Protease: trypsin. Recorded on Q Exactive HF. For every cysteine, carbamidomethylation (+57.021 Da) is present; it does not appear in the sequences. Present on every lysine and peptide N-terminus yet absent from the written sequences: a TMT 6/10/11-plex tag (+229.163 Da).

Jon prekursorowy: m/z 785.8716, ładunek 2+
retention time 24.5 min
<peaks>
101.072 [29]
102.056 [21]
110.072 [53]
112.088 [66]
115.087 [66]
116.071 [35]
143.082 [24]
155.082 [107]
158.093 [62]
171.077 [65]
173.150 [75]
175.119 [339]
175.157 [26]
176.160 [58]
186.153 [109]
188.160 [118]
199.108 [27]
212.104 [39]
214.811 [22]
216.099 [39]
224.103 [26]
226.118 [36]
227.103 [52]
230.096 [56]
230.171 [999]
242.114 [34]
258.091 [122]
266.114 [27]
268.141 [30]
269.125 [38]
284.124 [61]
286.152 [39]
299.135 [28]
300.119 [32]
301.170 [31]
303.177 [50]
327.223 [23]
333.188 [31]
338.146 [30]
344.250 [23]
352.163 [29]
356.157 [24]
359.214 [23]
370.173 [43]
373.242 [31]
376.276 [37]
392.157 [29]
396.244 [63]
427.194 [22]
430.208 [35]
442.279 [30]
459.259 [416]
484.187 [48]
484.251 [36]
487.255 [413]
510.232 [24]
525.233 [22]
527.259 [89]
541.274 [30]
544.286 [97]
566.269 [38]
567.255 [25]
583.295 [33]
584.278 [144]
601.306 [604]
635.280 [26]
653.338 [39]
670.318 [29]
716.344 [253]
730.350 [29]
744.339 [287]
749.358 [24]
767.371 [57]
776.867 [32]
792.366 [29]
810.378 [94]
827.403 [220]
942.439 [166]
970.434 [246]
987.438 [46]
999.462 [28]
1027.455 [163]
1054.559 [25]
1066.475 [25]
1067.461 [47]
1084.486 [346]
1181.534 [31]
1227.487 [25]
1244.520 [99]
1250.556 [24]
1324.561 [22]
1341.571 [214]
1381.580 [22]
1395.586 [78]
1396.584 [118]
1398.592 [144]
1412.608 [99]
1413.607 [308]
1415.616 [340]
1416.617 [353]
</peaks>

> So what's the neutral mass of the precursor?
1569.729 Da; that is (m/z − 1.00728) times 2.

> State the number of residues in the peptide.
Number of residues: 12.

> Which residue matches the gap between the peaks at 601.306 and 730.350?
With a residue mass of 129.043, glutamate (E) matches the gap of 129.044.

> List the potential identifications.
PCPCPEGPGSQR (99%)

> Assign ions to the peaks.
Q immonium 101.072 | E immonium 102.056 | R-NH3 immonium 112.088 | internal GP 155.082 | y_1-NH3 158.093 | y_1 175.119 | internal PE-CO 199.108 | internal GPG 212.104 | internal SQ 216.099 | internal PGS-H2O 224.103 | internal PE 227.103 | internal CP-CO 230.096 | intact tag 230.171 | internal PGS 242.114 | internal CP 258.091 | internal PEG-H2O 266.114 | internal PEG 284.124 | y_2-NH3 286.152 | internal GPGS 299.135 | y_2 303.177 | b_1 327.223 | internal PGSQ 370.173 | y_4-NH3 430.208 | a_2 459.259 | internal PCPE 484.187 | b_2 487.255 | internal PEGPGS 525.233 | y_5-NH3 527.259 | y_5 544.286 | y_6-H2O 583.295 | y_6-NH3 584.278 | y_6 601.306 | a_4 716.344 | y_7 730.350 | b_4 744.339 | p-H2O^2 776.867 | y_8-NH3 810.378 | y_8 827.403 | a_6 942.439 | b_6 970.434 | y_9 987.438 | a_7 999.462 | b_7 1027.455 | y_10-H2O 1066.475 | y_10-NH3 1067.461 | y_10 1084.486 | b_9 1181.534 | y_11-NH3 1227.487 | y_11 1244.520 | b_10-H2O 1250.556

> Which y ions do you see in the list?
y1, y2, y5, y6, y7, y8, y9, y10 and y11.

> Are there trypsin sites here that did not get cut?
None present.